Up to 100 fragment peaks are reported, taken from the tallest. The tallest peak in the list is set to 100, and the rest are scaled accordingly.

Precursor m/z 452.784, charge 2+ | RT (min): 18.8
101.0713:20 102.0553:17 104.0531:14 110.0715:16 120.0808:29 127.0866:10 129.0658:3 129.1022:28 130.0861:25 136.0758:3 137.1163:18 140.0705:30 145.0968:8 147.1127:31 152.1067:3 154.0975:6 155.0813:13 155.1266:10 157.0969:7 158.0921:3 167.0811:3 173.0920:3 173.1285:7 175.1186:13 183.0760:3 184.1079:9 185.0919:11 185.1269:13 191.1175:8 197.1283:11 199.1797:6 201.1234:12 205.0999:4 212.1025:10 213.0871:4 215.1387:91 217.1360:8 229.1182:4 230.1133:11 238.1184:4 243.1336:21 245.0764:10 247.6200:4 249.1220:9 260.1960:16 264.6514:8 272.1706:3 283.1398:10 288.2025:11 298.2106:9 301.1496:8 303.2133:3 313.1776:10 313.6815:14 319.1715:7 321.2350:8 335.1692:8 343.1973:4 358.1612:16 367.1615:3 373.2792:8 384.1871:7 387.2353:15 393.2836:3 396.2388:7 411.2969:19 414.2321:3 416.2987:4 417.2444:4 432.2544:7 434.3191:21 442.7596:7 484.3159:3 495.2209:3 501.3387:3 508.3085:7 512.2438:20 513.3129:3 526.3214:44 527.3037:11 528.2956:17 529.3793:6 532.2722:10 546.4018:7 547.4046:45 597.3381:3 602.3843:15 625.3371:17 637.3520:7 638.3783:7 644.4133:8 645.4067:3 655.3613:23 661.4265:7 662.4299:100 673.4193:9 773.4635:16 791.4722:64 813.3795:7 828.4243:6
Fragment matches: {"immonium E": 102.0553, "y1-H2O": 137.1163, "y1": 155.1266, "a2": 215.1387, "b2": 243.1336, "y2": 321.2350, "b3": 358.1612, "y6-H2O 2+": 387.2353, "internal LLR(+10.01)": 393.2836, "y6 2+": 396.2388, "y3": 434.3191, "internal DLLR(+10.01)": 508.3085, "y4": 547.4046, "y5-H2O": 644.4133, "y5-NH3": 645.4067, "y5": 662.4299, "y6-H2O": 773.4635, "y6": 791.4722}
Top candidate: LEDLLR(+10.01)K(+8.01) - 95%
Molecular formula: C27[13C]12H71N5[15N]6O12
Theoretical neutral mass: 903.5508 Da
Share of listed intensity explained: 36%
Bond coverage: 6 of 6
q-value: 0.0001
Residues whose order the peaks leave open: none

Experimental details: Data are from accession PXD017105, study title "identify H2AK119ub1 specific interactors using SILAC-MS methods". The specimen is from Homo sapiens. Experimental condition: strain: HEK293T; material: nuclear extract pull-down; extract: mononucleosome pull-down, in-gel digest; bait: H2AK119ub1 mononucleosome and unmodified H2A mononucleosome mixed. Enzymatic digestion was performed using trypsin. Mass spectrometer: Q Exactive. Fragmentation method: HCD.